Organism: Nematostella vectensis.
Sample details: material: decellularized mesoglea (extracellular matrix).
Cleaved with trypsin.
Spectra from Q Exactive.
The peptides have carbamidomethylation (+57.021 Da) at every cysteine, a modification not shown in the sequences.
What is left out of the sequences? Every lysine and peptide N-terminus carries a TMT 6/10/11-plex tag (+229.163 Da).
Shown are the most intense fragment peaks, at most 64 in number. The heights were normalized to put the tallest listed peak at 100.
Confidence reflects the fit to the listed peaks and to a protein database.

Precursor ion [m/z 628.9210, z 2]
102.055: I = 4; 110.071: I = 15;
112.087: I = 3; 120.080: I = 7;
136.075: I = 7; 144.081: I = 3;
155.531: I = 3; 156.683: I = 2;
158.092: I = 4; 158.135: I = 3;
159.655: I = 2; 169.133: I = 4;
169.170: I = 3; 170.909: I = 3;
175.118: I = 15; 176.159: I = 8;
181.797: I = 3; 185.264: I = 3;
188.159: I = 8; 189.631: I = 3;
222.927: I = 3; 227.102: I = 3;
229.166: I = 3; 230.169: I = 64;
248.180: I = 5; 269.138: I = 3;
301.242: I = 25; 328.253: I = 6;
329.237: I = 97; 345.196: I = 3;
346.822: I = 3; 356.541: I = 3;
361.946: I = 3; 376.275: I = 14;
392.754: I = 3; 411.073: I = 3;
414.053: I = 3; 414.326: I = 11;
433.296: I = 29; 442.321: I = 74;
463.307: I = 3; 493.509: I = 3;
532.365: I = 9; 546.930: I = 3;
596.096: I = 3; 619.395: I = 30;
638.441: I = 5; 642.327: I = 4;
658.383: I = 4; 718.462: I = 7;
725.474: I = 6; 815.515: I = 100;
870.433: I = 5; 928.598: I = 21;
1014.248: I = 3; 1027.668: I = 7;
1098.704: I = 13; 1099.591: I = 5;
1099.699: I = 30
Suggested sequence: VIPVSVGK
P(correct): 99%
Also possible: none
Formula: C53[13C]8H107N11[15N]2O14
Calculated mass: 1255.8270 Da
Intensity explained: 68%
Species: Nematostella vectensis
Neutral mass: 1255.827 Da
Stretches of unproven order: none
Peak labels:
376.28 y1
433.30 y2
532.37 y3
619.40 y4
718.46 y5
815.52 y6
928.60 y7
329.24 b1
442.32 b2
638.44 b4
725.47 b5
301.24 a1
414.33 a2
230.17 intact tag